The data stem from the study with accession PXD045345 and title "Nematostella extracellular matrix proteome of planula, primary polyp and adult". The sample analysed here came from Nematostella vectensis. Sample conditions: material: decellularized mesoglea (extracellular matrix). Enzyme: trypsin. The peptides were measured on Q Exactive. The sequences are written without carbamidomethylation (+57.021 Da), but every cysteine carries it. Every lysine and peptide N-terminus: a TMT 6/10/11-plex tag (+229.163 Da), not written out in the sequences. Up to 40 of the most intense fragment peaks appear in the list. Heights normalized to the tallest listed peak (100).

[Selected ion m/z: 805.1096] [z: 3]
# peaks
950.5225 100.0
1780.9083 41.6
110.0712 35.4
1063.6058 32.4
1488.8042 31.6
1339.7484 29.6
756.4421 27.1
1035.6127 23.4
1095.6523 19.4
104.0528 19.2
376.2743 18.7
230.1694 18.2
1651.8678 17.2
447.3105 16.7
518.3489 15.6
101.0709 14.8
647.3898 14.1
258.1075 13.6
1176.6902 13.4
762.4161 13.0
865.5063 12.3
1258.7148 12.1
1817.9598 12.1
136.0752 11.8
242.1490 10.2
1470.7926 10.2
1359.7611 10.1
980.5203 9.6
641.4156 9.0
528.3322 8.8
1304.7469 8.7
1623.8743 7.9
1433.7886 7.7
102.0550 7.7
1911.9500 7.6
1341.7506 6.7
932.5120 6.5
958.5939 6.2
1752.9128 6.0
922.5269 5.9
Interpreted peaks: 101.07 is Q immonium | 102.06 is E immonium | 110.07 is H immonium | 230.17 is tag ion | 242.15 is QL internal | 258.11 is QE internal | 376.27 is y1 | 447.31 is y2 | 518.35 is y3 | 528.33 is b3 | 641.42 is b4 | 647.39 is y4 | 756.44 is b5 | 762.42 is y5 | 922.53 is a7 | 932.51 is b7-H2O | 950.52 is b7 | 980.52 is y7 | 1035.61 is a8 | 1063.61 is b8 | 1176.69 is b9 | 1304.75 is b10 | 1433.79 is b11
Likeliest peptide: GQLIDHGILQEAFDEAAK, high, 99%
PTMs: only the fixed ones
Formula: C102[13C]8H175N25[15N]2O33
Matched intensity: 62%
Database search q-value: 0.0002
Taxon: Nematostella vectensis
Measured neutral mass: 2412.307 Da
Stretches of unproven order: G1-L3, H6-G7, A12-F13